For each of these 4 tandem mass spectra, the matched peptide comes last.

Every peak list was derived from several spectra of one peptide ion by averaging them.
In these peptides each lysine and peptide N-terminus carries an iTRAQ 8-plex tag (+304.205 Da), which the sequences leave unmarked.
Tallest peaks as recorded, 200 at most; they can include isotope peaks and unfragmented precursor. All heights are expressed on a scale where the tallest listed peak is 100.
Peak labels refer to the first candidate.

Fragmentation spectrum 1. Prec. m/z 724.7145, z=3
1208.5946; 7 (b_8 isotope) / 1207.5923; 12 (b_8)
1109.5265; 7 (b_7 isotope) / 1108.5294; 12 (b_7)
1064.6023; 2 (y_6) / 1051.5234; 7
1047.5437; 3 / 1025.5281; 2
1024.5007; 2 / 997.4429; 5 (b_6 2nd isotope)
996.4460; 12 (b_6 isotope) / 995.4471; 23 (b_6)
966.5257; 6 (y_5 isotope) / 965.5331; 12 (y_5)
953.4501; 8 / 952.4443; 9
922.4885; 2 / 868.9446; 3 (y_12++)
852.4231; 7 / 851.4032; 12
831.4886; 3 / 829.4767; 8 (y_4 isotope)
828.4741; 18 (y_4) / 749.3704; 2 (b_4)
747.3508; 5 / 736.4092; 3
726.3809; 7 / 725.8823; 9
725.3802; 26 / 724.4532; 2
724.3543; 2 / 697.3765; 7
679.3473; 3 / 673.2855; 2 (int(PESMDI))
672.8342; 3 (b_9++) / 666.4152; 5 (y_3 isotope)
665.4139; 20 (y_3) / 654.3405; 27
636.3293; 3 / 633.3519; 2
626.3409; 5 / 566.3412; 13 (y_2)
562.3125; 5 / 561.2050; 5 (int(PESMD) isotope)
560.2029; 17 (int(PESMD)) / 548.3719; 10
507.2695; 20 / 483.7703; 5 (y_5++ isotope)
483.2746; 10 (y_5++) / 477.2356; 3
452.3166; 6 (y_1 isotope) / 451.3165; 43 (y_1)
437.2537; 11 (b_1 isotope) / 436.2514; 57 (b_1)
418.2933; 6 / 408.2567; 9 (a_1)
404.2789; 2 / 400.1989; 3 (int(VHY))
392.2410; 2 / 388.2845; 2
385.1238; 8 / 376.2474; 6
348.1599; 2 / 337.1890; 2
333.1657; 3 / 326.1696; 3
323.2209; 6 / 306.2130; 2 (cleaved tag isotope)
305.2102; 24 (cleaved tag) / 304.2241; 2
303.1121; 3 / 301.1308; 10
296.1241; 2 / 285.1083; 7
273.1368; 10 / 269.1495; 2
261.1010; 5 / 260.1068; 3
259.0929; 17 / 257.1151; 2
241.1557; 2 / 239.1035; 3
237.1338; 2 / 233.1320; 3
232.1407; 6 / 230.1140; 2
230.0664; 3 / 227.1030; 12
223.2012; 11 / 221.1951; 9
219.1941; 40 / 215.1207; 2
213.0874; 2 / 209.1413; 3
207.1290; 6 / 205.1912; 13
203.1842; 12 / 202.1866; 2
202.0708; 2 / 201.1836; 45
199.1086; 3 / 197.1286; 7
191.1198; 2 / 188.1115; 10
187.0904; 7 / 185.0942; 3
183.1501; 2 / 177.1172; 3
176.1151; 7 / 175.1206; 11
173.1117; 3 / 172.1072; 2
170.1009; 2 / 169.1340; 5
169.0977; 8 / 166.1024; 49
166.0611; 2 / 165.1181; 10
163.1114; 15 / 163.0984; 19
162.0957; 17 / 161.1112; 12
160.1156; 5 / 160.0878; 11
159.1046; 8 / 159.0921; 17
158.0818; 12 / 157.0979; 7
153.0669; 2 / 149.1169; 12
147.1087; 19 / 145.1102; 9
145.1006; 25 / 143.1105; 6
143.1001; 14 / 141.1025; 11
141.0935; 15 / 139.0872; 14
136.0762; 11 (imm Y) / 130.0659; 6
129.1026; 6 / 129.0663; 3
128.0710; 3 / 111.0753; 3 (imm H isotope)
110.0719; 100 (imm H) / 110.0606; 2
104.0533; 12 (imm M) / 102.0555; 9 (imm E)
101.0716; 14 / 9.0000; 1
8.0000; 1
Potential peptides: {"MPESMDIVHYVDK": "confident, 99%"}
Molecular formula: C82[13C]14H154N22[15N]2O28S2; Calculated monoisotopic mass: 2171.1216 Da; Protein match: Glutaredoxin 2 (grxB, P0AC59)

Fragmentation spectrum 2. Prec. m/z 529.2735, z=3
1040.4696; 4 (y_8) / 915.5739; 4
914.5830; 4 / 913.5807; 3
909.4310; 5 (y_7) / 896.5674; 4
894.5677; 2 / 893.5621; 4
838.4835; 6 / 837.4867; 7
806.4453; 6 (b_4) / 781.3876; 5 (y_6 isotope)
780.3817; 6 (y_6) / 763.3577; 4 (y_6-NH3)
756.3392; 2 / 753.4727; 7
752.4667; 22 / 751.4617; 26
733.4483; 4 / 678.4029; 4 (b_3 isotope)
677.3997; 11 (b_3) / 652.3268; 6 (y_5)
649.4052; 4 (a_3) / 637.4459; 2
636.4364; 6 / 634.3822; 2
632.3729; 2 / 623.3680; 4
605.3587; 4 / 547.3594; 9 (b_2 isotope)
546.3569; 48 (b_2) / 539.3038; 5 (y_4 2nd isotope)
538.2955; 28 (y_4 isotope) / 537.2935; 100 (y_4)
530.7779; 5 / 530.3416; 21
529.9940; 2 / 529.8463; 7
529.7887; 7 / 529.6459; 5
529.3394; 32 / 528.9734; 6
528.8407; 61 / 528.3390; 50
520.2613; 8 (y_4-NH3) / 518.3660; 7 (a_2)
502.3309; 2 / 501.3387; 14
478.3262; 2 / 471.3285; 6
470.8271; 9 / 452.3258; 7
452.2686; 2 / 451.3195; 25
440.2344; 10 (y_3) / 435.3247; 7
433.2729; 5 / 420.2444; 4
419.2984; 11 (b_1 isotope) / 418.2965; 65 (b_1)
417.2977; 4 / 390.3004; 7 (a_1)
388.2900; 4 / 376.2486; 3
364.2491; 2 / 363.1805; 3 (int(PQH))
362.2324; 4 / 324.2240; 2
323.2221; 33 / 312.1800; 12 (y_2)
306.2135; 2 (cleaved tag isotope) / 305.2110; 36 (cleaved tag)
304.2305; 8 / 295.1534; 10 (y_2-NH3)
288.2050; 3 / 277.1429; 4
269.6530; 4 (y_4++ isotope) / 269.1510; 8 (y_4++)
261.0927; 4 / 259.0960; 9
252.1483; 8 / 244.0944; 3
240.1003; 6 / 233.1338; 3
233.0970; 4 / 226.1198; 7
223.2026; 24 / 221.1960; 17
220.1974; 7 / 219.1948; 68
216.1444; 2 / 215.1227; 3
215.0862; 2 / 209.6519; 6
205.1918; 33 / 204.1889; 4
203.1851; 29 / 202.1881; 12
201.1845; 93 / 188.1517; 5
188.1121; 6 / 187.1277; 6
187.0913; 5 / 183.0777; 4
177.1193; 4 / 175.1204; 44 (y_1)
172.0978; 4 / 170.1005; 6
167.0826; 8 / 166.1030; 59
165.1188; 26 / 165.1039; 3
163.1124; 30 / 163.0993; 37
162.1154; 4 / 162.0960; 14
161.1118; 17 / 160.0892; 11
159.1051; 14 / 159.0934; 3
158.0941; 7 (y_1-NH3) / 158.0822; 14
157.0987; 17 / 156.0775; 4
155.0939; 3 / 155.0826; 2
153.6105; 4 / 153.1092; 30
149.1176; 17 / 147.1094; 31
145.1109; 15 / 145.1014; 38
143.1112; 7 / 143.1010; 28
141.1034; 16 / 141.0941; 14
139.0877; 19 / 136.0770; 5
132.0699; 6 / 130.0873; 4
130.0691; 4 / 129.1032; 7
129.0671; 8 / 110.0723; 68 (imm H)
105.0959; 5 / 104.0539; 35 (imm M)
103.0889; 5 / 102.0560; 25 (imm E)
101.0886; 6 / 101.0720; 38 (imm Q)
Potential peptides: {"LQMEQDPQHR": "confident, 99%"}
Molecular formula: C59[13C]7H108N21[15N]O21S; Calculated monoisotopic mass: 1584.7985 Da; Protein match: Protein AsmA (asmA, P28249)

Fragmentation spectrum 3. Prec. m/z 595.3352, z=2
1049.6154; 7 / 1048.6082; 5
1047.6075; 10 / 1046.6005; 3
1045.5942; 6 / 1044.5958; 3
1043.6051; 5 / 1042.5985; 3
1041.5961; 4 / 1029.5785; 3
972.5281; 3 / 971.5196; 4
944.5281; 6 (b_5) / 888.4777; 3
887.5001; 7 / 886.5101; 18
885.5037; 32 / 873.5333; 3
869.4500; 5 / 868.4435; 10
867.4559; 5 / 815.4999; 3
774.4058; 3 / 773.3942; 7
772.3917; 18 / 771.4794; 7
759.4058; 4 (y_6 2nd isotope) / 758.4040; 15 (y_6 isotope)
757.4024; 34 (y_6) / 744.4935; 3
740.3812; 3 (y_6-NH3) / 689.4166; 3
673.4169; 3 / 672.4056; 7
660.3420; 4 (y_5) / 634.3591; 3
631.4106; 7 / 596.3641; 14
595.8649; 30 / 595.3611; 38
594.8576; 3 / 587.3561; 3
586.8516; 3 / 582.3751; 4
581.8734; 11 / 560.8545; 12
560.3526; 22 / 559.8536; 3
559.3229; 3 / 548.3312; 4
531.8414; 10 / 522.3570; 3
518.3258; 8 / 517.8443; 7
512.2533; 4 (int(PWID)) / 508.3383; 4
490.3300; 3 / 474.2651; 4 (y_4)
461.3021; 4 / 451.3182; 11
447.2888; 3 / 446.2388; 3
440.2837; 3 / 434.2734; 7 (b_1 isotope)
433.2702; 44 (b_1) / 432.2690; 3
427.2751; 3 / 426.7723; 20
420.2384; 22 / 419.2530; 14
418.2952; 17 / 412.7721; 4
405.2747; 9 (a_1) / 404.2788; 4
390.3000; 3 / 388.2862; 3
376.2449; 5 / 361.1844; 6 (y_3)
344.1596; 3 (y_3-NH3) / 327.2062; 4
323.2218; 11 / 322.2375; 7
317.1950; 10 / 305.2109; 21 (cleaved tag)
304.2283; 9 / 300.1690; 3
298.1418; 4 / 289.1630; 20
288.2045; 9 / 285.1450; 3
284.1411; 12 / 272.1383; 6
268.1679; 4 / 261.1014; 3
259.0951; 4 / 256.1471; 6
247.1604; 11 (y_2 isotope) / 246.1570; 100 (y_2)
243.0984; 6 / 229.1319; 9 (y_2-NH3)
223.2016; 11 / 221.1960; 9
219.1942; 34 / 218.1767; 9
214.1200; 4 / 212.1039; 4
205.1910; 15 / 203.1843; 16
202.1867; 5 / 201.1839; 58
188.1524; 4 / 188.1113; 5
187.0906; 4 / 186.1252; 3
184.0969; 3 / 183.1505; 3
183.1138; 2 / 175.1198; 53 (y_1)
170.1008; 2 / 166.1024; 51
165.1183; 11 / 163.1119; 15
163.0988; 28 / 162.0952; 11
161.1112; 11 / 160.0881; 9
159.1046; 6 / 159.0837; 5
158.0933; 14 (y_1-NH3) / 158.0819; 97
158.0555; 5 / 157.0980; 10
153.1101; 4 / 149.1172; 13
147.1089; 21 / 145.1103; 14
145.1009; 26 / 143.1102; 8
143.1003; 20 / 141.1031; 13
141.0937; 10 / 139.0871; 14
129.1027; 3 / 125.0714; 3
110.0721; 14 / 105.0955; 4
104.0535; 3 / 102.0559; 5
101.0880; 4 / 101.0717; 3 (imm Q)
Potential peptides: {"QPWIDAR": "confident, 99%"}
Molecular formula: C47[13C]7H84N15[15N]O14; Calculated monoisotopic mass: 1188.6558 Da; Protein match: Phosphomethylpyrimidine synthase (thiC, P30136)

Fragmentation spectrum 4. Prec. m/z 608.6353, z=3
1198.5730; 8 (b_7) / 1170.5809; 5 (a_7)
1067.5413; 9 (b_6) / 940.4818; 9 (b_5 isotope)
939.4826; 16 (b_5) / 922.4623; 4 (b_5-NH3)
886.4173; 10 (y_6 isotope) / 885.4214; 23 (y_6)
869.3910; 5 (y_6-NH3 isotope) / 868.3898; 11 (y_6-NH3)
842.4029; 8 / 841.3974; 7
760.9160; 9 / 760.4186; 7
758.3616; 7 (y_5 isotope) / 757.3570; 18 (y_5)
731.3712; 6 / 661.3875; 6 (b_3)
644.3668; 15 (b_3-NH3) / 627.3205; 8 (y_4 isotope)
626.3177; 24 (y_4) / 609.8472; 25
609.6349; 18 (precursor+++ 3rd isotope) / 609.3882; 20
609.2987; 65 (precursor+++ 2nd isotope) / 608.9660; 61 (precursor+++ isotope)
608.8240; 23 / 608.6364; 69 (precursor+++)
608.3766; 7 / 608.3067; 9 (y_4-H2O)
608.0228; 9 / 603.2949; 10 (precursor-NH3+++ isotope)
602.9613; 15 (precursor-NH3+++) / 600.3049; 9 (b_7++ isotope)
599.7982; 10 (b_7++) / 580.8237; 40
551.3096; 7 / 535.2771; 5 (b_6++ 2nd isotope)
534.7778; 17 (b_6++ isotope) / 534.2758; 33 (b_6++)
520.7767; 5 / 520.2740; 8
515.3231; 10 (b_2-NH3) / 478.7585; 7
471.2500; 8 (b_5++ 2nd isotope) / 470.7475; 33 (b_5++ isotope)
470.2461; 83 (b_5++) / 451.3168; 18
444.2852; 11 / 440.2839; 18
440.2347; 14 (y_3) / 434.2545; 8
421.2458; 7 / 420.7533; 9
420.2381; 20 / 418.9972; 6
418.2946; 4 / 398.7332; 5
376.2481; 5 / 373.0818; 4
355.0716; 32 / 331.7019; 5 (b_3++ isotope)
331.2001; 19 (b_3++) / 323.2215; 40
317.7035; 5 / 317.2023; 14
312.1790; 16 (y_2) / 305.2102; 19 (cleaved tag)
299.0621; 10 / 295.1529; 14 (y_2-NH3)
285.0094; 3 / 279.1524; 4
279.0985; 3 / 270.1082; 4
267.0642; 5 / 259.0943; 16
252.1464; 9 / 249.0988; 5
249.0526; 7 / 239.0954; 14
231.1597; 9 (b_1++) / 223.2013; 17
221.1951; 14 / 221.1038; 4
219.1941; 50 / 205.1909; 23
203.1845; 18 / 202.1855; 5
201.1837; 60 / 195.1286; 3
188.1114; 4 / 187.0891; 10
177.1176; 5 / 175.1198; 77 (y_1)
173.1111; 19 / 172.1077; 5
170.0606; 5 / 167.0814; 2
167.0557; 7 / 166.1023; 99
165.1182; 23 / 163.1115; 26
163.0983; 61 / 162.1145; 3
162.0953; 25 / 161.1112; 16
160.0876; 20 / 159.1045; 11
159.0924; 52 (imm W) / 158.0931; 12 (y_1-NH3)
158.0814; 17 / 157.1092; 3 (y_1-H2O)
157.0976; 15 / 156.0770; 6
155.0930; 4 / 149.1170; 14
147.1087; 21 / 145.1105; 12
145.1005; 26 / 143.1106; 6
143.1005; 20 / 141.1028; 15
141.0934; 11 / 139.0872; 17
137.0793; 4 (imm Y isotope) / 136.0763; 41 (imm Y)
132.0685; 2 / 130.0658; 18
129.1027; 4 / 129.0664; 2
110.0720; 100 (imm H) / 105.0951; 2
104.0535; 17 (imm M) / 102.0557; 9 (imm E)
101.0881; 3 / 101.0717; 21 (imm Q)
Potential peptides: {"RAEYDQMWQHR": "confident, 99%"}
Molecular formula: C72[13C]7H118N25[15N]O22S; Calculated monoisotopic mass: 1822.8840 Da; Protein match: Curved DNA-binding protein (cbpA, P36659)

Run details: Organism(s): Escherichia coli. Fragmentation was done with HCD.